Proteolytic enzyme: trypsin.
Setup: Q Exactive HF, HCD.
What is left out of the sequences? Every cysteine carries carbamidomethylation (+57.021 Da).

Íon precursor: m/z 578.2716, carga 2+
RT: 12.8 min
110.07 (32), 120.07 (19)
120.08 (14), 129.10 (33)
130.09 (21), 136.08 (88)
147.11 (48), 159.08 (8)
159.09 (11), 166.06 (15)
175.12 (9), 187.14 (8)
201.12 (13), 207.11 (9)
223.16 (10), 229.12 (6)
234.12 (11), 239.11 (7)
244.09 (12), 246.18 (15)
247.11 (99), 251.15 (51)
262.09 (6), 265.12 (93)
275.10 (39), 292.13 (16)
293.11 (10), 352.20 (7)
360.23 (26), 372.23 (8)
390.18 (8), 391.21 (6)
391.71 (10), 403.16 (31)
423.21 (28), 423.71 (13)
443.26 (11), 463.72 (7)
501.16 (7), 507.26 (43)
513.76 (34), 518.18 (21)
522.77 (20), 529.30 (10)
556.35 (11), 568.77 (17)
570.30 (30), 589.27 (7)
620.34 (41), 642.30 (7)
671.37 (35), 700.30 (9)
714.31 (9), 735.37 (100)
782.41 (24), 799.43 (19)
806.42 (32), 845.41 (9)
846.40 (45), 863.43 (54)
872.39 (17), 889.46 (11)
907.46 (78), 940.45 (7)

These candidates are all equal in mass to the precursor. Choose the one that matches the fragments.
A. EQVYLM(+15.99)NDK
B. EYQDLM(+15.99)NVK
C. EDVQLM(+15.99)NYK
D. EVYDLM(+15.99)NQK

Candidate B: EYQDLM(+15.99)NVK.

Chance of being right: 0.99
Annotation:
mz,ion
735.37,y6
265.12,a2
136.08,imm(Y)
863.43,y7
147.11,y1
846.40,y7-NH3
507.26,y4
620.34,y5
275.10,b2-H2O
671.37,y6-CH4SO
129.10,y1-H2O
403.16,b3-H2O
423.21,y7-H2O++
360.23,y3
518.18,b4-H2O
130.09,y1-NH3
799.43,y7-CH4SO
292.13,internal YQ
246.18,y2
201.12,internal DL-CO
423.71,y7-NH3++
244.09,internal QD
443.26,y4-CH4SO
293.11,b2
262.09,internal M(+15.99)N
229.12,internal DL